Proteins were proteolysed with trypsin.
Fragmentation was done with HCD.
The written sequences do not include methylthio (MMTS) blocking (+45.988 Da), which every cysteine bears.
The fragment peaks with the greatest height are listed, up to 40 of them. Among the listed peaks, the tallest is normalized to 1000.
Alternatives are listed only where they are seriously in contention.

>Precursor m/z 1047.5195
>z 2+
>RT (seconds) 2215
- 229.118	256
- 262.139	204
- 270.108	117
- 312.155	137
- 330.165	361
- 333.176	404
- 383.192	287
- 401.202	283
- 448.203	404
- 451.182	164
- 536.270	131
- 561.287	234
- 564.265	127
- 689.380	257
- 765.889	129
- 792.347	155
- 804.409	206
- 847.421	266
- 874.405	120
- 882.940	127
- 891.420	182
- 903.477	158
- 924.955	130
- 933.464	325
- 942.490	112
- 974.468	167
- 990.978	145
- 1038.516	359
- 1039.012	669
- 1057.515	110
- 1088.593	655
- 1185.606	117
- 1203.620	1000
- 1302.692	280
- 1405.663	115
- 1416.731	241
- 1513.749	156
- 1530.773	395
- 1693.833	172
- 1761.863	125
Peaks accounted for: 262.139 (y2 +DK); 333.176 (y3 +A); 448.203 (y4 +D); 561.287 (y5 +L); 689.380 (y6 +K); 804.409 (y7 +D); 903.477 (y8 +V); 1088.593 (y10 +GK); 1203.620 (y11 +N(+0.98)); 1302.692 (y12 +V); 1416.731 (y13 +N); 1530.773 (y14 +N); 765.889 (y14^2+); 1693.833 (y15 +Y); 847.421 (y15^2+); 882.940 (y16^2+ +A); 933.464 (y17^2+ +T); 990.978 (y18^2+ +D); 229.118 (b2 +ID); 330.165 (b3 +T); 401.202 (b4 +A); 564.265 (b5 +Y); 792.347 (b7 +NN); 891.420 (b8 +V); 1405.663 (b13); 1761.863 (b16 +KLD); 974.468 (b18^2+ +AD); 1185.606 (y11-H2O); 1513.749 (y14-NH3); 924.955 (y17-NH3^2+); 312.155 (b3-H2O); 383.192 (b4-H2O); 536.270 (a5); 1038.516 (parent-H2O^2+); 1039.012 (parent-NH3^2+); 451.182 (internal DTAY)
Proposed peptides:
1. IDTAYNNVN(+0.98)GKVDKLDADK [high, 99%]
Modifications: deamidation on N9 | Formula: C89H144N24O34 | Bond coverage: 17 of 18 | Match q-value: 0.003 | Order taken from the database: G10-K11